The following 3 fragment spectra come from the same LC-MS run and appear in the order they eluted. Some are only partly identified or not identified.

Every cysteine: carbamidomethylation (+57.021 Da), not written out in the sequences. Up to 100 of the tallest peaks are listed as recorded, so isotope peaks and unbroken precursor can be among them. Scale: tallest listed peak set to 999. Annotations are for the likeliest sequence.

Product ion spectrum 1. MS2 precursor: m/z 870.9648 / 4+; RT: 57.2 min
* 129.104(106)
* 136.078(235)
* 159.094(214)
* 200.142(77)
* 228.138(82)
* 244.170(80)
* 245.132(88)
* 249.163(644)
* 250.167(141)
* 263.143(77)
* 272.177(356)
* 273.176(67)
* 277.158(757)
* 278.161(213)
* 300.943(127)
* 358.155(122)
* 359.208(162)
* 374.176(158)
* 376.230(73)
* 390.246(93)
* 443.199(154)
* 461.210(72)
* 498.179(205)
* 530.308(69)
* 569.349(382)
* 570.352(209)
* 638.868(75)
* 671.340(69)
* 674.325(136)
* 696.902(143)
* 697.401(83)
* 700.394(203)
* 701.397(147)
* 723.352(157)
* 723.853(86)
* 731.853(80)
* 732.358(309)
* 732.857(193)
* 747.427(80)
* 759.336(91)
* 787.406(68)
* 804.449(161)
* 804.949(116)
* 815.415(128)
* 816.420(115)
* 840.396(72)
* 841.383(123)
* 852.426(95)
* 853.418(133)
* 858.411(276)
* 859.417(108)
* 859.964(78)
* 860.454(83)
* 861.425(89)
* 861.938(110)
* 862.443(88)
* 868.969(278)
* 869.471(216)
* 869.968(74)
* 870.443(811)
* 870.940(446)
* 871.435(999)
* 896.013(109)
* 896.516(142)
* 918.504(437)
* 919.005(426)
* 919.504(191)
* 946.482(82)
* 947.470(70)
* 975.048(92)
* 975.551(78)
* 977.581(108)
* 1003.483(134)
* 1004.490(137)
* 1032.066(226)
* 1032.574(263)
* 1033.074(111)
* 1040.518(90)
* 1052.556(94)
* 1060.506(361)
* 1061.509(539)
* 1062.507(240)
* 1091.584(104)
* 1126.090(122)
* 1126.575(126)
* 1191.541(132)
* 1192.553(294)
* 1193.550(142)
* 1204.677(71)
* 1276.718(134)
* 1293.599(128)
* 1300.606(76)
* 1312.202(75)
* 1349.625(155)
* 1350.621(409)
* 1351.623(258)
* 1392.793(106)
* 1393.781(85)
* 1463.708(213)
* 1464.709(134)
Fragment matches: 1392.793: y12 | 696.902: y12²⁺ | 747.427: y13²⁺ | 804.449: y14²⁺ | 868.969: y15²⁺ | 918.504: y16²⁺ | 975.048: y17²⁺ | 1032.066: y18²⁺ | 759.336: b6 | 858.411: b7 | 129.104: y1-H2O | 859.964: y15-H2O²⁺ | 860.454: y15-NH3²⁺ | 840.396: b7-H2O | 841.383: b7-NH3 | 1300.606: b11-H2O | 1463.708: b26-NH3²⁺ | 272.177: a2 | 374.176: internal PFE | 461.210: internal PFES | 674.325: internal PFESVN | 136.078: Imm-Y | 159.094: Imm-W | 697.401: y12²⁺ isotope | 804.949: y14²⁺ isotope | 859.417: b7 isotope | 869.471: y15²⁺ isotope | 869.968: y15²⁺ 2nd isotope | 919.005: y16²⁺ isotope | 919.504: y16²⁺ 2nd isotope | 975.551: y17²⁺ isotope | 1032.574: y18²⁺ isotope | 1033.074: y18²⁺ 2nd isotope
Ranking:
1. WLTDNEVPFESVNIVENTPTASELKEVYKK with an M+1 precursor, 90%
Share of listed intensity explained: 30% | Backbone bonds with an ion: 9 of 29 | Measured neutral mass: 3479.830 Da (M+1 peak)

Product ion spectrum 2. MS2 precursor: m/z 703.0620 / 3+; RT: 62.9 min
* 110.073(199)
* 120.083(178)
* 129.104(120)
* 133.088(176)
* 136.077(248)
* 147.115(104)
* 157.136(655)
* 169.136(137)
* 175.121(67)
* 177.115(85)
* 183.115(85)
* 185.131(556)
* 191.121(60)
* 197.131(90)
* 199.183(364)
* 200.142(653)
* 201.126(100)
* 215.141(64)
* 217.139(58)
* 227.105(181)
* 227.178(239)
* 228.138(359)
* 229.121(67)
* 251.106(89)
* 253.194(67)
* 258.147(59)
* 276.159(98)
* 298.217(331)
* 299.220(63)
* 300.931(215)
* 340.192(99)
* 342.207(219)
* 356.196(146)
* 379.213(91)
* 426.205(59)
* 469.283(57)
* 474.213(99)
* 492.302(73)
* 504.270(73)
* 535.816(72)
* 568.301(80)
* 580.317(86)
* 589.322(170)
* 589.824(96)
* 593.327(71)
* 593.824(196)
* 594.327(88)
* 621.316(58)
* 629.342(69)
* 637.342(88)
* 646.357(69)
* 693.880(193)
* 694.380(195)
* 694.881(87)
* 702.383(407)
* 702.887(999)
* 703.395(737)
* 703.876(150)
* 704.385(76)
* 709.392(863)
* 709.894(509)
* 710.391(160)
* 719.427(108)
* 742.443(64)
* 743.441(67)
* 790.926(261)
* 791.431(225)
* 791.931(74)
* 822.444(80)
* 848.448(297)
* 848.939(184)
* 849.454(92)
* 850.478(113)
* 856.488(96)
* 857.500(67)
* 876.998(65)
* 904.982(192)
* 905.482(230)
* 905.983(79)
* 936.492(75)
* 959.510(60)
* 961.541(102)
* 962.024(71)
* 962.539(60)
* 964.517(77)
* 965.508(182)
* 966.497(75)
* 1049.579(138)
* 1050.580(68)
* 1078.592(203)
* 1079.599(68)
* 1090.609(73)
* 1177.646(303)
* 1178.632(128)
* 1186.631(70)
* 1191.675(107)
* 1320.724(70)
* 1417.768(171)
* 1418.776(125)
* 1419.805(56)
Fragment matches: 147.115: y1 | 276.159: y2 | 504.270: y4 | 850.478: y7 | 965.508: y8 | 1078.592: y9 | 1191.675: y10 | 1320.724: y11 | 1417.768: y12 | 709.392: y12²⁺ | 790.926: y13²⁺ | 904.982: y15²⁺ | 185.131: b2 | 298.217: b3 | 129.104: y1-H2O | 258.147: y2-H2O | 157.136: a2 | 340.192: internal PEI | 342.207: internal ILD | 568.301: internal PEILD | 120.083: Imm-F | 136.077: Imm-Y | 299.220: b3 isotope | 709.894: y12²⁺ isotope | 710.391: y12²⁺ 2nd isotope | 791.431: y13²⁺ isotope | 791.931: y13²⁺ 2nd isotope | 905.482: y15²⁺ isotope | 905.983: y15²⁺ 2nd isotope | 1079.599: y9 isotope | 1418.776: y12 isotope
Ranking:
1. ALILDYPEILDFAKVEEK with an M+1 precursor, 99%
Share of listed intensity explained: 39% | Backbone bonds with an ion: 12 of 17 | Measured neutral mass: 2106.164 Da (M+1 peak)

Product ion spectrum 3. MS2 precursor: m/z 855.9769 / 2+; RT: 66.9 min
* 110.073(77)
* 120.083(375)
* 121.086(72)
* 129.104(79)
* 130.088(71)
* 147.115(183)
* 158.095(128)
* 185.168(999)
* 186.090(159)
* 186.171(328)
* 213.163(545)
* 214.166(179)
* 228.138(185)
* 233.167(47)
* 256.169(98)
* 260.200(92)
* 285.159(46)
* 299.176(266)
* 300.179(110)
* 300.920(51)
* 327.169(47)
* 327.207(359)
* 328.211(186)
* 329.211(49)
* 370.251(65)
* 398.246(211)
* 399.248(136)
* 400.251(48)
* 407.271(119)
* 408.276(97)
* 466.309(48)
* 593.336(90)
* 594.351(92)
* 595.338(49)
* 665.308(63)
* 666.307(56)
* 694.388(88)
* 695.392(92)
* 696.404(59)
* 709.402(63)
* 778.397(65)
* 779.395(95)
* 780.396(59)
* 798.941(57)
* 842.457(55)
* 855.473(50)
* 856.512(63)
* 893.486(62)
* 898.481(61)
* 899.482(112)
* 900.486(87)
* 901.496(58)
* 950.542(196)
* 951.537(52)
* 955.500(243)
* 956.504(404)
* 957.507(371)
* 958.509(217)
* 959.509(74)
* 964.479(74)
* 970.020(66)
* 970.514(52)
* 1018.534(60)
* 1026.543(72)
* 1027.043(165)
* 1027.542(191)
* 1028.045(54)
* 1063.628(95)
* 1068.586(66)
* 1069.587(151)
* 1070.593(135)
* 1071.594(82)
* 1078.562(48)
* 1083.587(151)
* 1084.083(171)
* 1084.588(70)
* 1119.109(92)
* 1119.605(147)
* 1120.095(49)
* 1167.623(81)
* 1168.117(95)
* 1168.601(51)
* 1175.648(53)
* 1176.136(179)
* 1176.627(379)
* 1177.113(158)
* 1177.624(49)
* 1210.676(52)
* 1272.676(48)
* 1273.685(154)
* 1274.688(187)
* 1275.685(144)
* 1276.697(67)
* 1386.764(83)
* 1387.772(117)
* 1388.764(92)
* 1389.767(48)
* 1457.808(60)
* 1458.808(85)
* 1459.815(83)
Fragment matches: 147.115: y1 | 709.402: y7 | 950.542: y10 | 1063.628: y11 | 1210.676: y12 | 256.169: b3 | 129.104: y1-H2O | 130.088: y1-NH3 | 120.083: Imm-F | 121.086: Imm-F isotope | 951.537: y10 isotope
Ranking:
1. AAIMNFLGAISFTGVAK, 65%
Measured neutral mass: 1709.939 Da

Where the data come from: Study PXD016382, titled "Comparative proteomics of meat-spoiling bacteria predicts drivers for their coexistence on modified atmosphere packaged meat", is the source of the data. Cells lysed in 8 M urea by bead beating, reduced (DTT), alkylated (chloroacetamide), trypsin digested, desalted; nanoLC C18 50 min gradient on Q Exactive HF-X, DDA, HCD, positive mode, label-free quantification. Sample details: material: bacterial cells; medium: meat simulation medium; time: exponential growth phase. Proteolysis: trypsin. The peptide ions were fragmented by HCD; the mass spectrometer was Q Exactive HF-X.